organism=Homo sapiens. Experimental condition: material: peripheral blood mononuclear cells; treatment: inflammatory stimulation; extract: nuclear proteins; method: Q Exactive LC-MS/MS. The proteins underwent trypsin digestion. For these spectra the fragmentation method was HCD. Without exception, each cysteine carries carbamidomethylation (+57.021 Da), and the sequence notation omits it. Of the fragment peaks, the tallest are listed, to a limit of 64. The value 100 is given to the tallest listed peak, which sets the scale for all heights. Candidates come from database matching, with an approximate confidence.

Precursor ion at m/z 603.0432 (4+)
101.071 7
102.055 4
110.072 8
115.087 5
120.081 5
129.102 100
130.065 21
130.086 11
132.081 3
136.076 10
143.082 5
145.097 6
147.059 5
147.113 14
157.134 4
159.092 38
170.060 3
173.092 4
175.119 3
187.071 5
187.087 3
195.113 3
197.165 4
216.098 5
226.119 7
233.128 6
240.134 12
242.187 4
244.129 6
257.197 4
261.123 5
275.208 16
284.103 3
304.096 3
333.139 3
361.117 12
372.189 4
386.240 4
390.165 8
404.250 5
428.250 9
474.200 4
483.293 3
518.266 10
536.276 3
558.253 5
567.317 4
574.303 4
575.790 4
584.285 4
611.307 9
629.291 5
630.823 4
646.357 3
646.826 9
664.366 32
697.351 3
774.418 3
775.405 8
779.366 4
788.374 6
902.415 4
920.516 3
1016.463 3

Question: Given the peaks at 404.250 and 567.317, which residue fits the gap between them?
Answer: The gap equals 163.067 and corresponds to tyrosine (Y), which has a residue mass of 163.063.

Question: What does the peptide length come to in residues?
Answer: Its length is 20 residues.

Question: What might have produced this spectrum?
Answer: [Carbamyl]-KLGEMWNNTAADDKQPYEKK, 0.99

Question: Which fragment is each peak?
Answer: [(129.102, "y1-H2O"), (159.092, "imm(W)"), (664.366, "y5"), (275.208, "y2"), (147.113, "y1"), (130.086, "y1-NH3"), (136.076, "imm(Y)"), (611.307, "y10^2"), (646.826, "y11^2"), (390.165, "internal PYE"), (775.405, "y6-NH3"), (226.119, "internal TAA-H2O"), (101.071, "imm(Q)"), (244.129, "internal TAA"), (788.374, "b6"), (404.250, "y3"), (902.415, "b7"), (584.285, "b5-H2O"), (575.790, "y9^2"), (102.055, "imm(E)"), (567.317, "y4"), (257.197, "a2"), (386.240, "y3-H2O"), (372.189, "internal DKQ"), (646.357, "y5-H2O"), (774.418, "y6-H2O"), (920.516, "y7"), (697.351, "y12^2"), (1016.463, "b8")]

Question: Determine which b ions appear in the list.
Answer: b6, b7 and b8.